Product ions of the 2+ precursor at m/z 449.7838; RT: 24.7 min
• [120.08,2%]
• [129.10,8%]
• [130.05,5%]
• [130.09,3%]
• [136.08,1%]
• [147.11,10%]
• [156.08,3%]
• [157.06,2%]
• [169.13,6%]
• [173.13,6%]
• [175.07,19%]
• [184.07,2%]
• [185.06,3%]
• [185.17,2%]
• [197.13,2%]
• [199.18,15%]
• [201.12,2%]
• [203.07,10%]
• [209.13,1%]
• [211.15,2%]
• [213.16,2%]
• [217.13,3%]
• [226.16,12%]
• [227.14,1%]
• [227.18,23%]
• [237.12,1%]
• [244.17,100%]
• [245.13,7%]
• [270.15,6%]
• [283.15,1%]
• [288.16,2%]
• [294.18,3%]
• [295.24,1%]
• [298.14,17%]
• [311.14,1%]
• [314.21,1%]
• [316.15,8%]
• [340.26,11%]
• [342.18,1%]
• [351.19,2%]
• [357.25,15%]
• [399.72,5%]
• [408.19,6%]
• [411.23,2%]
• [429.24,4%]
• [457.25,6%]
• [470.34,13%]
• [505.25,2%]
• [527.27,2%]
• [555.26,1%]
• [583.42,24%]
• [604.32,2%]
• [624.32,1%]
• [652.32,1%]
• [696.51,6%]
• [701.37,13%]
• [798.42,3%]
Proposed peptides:
* DSIIIIPK (prob. 99%)
PTMs: none; Chemical formula: C42H75N9O12; Error: -0.5 ppm; Share of listed intensity explained: 76%; Backbone bonds with an ion: 6 of 7; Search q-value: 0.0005; Protein match: Glucose-1-phosphate adenylyltransferase (glgC, Q1PUT0); Protein positions: 409-416; Neutral mass: 897.553 Da; Order not shown by the fragments: D1-S2
Labelled peaks:
• [120.08,2%] unknown
• [129.10,8%] y1-H2O
• [130.05,5%] unknown
• [130.09,3%] y1-NH3
• [136.08,1%] unknown
• [147.11,10%] y1
• [156.08,3%] unknown
• [157.06,2%] unknown
• [169.13,6%] unknown
• [173.13,6%] int(SI-CO)
• [175.07,19%] a2
• [184.07,2%] unknown
• [185.06,3%] b2-H2O
• [185.17,2%] unknown
• [197.13,2%] unknown
• [199.18,15%] int(II-CO)
• [201.12,2%] int(SI)
• [203.07,10%] b2
• [209.13,1%] unknown
• [211.15,2%] int(IP)
• [213.16,2%] unknown
• [217.13,3%] unknown
• [226.16,12%] y2-H2O
• [227.14,1%] y2-NH3
• [227.18,23%] int(II)
• [237.12,1%] unknown
• [244.17,100%] y2
• [245.13,7%] unknown
• [270.15,6%] unknown
• [283.15,1%] unknown
• [288.16,2%] a3
• [294.18,3%] unknown
• [295.24,1%] unknown
• [298.14,17%] b3-H2O
• [311.14,1%] unknown
• [314.21,1%] int(SII)
• [316.15,8%] b3
• [340.26,11%] int(III)
• [342.18,1%] unknown
• [351.19,2%] unknown
• [357.25,15%] y3
• [399.72,5%] unknown
• [408.19,6%] unknown
• [411.23,2%] b4-H2O
• [429.24,4%] b4
• [457.25,6%] unknown
• [470.34,13%] y4
• [505.25,2%] unknown
• [527.27,2%] unknown
• [555.26,1%] unknown
• [583.42,24%] y5
• [604.32,2%] unknown
• [624.32,1%] unknown
• [652.32,1%] unknown
• [696.51,6%] y6
• [701.37,13%] unknown
• [798.42,3%] unknown
Another precursor seems to contribute: VPPFYFK [z=2] - 197.13 = b2 | 294.18 = b3 | 457.25 = y3 | 604.32 = b5 | 701.37 = y5 | 798.42 = y6

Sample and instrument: The sample was taken from Candidatus Kuenenia stuttgartensis. The protease used was trypsin. Fragmentation: HCD; instrument: Orbitrap Fusion.